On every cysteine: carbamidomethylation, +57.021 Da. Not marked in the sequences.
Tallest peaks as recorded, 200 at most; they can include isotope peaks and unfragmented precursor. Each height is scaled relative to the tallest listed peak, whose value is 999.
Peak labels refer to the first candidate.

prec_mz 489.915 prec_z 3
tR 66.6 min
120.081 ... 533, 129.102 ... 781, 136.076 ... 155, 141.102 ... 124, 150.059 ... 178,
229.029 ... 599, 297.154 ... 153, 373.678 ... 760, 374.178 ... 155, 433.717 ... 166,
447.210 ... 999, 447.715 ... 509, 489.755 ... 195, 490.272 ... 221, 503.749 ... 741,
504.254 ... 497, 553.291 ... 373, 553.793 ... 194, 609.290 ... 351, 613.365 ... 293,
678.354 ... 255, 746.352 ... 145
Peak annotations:
F immonium: 120.081
y1: 150.059
b5++: 373.678
b5++ iso1: 374.178
b6++: 447.210
b6++ iso1: 447.715
b7++: 503.749
b7++ iso1: 504.254
b8++: 553.291
b8++ iso1: 553.793
b4: 609.290
b5: 746.352
Likeliest peptide: REWHHFLVVNM
Confidence: 99%
Modifications: none
Elemental formula: C68H98N20O15S
Calculated monoisotopic mass: 1466.7241 Da
Explained intensity: 65%
Backbone bonds with an ion: 6 of 10
From protein: Phosphatidylethanolamine-binding protein 1 (PEBP1, P30086)
Position in protein: 82-92
Species: Homo sapiens
Specificity: one end was not made by the enzyme

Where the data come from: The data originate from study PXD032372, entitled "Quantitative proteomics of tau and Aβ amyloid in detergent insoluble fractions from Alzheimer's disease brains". Species sampled: Homo sapiens. Sample details: material: frontal cortex; clinical group: Alzheimer's disease. The protease used was Lys-N. Tandem mass spectra were obtained on Orbitrap Eclipse by means of HCD fragmentation.